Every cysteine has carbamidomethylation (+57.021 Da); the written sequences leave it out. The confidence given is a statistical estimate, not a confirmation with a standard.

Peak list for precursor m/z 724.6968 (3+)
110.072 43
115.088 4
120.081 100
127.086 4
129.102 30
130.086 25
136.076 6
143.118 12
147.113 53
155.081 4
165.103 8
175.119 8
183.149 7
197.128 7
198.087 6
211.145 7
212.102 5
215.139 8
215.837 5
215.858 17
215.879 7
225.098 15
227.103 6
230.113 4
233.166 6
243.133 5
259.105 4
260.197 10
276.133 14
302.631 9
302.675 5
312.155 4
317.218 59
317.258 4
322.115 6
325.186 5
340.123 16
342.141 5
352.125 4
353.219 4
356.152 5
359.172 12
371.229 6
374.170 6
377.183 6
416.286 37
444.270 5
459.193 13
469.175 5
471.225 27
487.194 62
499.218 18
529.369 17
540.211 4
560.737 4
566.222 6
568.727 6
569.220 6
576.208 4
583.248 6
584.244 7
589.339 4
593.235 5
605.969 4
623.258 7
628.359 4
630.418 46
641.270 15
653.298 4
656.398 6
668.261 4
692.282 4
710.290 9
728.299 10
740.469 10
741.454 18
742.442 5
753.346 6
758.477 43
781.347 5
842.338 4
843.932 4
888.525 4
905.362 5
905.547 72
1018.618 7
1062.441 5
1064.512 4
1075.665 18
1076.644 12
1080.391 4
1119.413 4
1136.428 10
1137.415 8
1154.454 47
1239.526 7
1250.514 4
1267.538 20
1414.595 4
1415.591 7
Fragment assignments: 147.113 y1, 260.197 y2, 317.218 y3, 416.286 y4, 529.369 y5, 630.418 y6, 758.477 y7, 905.547 y8, 1018.618 y9, 1075.665 y10, 225.098 b2, 340.123 b3, 487.194 b4, 584.244 b5, 641.270 b6, 728.299 b7, 842.338 b8, 1154.454 b12, 1267.538 b13, 1414.595 b14, 129.102 y1-H2O, 130.086 y1-NH3, 740.469 y7-H2O, 741.454 y7-NH3, 371.229 y7-NH3 2+, 888.525 y8-NH3, 444.270 y8-H2O 2+, 322.115 b3-H2O, 623.258 b6-H2O, 710.290 b7-H2O, 1080.391 b11-NH3, 540.211 b11-H2O 2+, 1136.428 b12-H2O, 1137.415 b12-NH3, 568.727 b12-H2O 2+, 569.220 b12-NH3 2+, 1250.514 b13-NH3, 127.086 internal PG-CO, 155.081 internal PG, 197.128 internal TI-H2O, 212.102 internal QT-H2O, 215.139 internal TI, 230.113 internal QT, 259.105 internal GSN, 276.133 internal FQ, 359.172 internal FQT-H2O, 377.183 internal FQT, 110.072 Imm-H, 120.081 Imm-F, 1415.591 b14 M+1
Ranked matches:
- HSDFPGSNN(-nh3)GTGLFQTIVGLK - toss-up
- HSDFPGSN(-nh3)NGTGLFQTIVGLK - long shot
The peaks do not settle the modification site.

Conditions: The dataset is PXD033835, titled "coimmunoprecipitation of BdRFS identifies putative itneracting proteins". The sample was obtained from Brachypodium distachyon. Experimental condition: material: leaf; health: healthy; extract: co-immunoprecipitation eluate, in-gel trypsin digest. Protease for the digest: trypsin. These are HCD spectra acquired on Q Exactive HF.